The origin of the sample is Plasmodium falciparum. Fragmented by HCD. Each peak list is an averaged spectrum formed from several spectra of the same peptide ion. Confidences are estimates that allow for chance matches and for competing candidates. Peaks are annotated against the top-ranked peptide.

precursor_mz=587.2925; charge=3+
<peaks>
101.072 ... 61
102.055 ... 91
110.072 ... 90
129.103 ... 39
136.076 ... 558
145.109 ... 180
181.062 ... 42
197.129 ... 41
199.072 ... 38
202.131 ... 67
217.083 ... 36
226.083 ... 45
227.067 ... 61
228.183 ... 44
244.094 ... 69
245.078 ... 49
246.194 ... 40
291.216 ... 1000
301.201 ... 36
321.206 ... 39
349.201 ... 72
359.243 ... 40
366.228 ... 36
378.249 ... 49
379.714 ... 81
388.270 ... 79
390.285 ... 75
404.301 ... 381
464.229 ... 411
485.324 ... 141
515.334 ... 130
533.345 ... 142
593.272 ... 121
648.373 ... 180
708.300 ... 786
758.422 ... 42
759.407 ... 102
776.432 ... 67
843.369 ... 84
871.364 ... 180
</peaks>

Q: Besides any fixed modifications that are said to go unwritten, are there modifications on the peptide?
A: Yes, this peptide carries an iTRAQ 4-plex tag on the N-terminus and an iTRAQ 4-plex tag on K12.

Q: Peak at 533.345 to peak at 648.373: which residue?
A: Observed difference: 115.028. Matching residue: aspartate (D). Residue mass: 115.027.

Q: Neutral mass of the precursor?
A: 1758.856 Da, found by subtracting 1.00728 from the m/z and multiplying the difference by 3.

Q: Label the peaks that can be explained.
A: 291.216: y1 | 708.300: b5 | 136.076: imm(Y) | 464.229: b3 | 404.301: y2 | 648.373: y4 | 145.109: tag ion | 871.364: b6 | 533.345: y3 | 515.334: y3-18 | 593.272: b4 | 759.407: y5-17 | 102.055: imm(E) | 843.369: a6 | 379.714: y5-18^2 | 349.201: b2 | 244.094: internal QD | 202.131: b1 | 776.432: y5 | 101.072: imm(Q) | 227.067: internal DE-18 | 245.078: internal DE | 758.422: y5-18 | 321.206: a2 | 217.083: internal DE-28

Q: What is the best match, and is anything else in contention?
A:
1. [iTRAQ4plex]-GFDEDYIQDEIK[iTRAQ4plex]: very high

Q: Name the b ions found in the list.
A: b1, b2, b3, b4, b5 and b6.

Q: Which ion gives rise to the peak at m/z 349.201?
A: Identity of m/z 349.201: b2 - the first 2 residues (GF), charge 1+.

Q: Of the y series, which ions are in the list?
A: y1, y2, y3, y4 and y5.